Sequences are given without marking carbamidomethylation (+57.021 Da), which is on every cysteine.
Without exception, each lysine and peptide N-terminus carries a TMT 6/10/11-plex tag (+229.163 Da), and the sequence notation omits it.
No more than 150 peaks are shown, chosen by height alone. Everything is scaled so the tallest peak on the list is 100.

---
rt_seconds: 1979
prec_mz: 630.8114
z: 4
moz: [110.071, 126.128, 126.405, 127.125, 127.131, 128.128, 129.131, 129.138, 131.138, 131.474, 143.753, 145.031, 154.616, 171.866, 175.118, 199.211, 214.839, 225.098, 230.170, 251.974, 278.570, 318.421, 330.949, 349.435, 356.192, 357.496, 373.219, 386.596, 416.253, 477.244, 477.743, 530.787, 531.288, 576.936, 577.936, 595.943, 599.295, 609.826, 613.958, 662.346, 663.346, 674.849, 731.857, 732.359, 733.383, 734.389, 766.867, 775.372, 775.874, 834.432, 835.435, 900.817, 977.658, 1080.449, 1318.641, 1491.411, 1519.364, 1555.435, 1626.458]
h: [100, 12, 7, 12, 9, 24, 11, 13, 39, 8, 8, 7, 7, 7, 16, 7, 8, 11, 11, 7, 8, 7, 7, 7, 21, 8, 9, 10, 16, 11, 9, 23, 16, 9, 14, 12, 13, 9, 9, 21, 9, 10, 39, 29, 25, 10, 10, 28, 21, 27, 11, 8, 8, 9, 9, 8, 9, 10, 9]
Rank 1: EKDNDSAEDSHTASTTPTR 0.99
Molecular formula: C96[13C]8H168N28[15N]2O42
Calculated mass: 2519.2141 Da
Matched intensity: 70%
Cleavages seen: 10 of 18
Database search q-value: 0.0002
Protein's organism: Drosophila melanogaster
Residues the ladder does not order: E1-D3, N4-D5, S6-A7, E8-D9, S14-T16, P17-T18
Fragment matches: 110.071 (immonium H), 126.128 (tag reporter), 127.125 (tag reporter), 127.131 (tag reporter), 128.128 (tag reporter), 129.131 (tag reporter), 129.138 (tag reporter), 131.138 (tag reporter), 175.118 (y1), 225.098 (SH internal), 230.170 (intact tag), 356.192 (y3-17), 373.219 (y3), 416.253 (b3^2), 477.244 (y9-18^2), 477.743 (y9-18^2 iso1), 530.787 (b5^2), 531.288 (b5^2 iso1), 609.826 (b7^2), 662.346 (y6), 663.346 (y6 iso1), 731.857 (b9^2), 732.359 (b9^2 iso1), 733.383 (y7), 734.389 (y7 iso1), 775.372 (b10^2), 775.874 (b10^2 iso1), 834.432 (y8), 835.435 (y8 iso1)

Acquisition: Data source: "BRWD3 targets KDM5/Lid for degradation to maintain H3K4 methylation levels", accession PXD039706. The sample was prepared from Drosophila melanogaster. Recorded for this sample: material: embryos; time: 18-24 h after egg laying; extract: anti-HA immunoprecipitation; mixed conditions: BRWD3-HA IP and Oregon-R control IP, 3 replicates each. Enzymatic digestion was performed using trypsin. These are HCD spectra acquired on Orbitrap Fusion.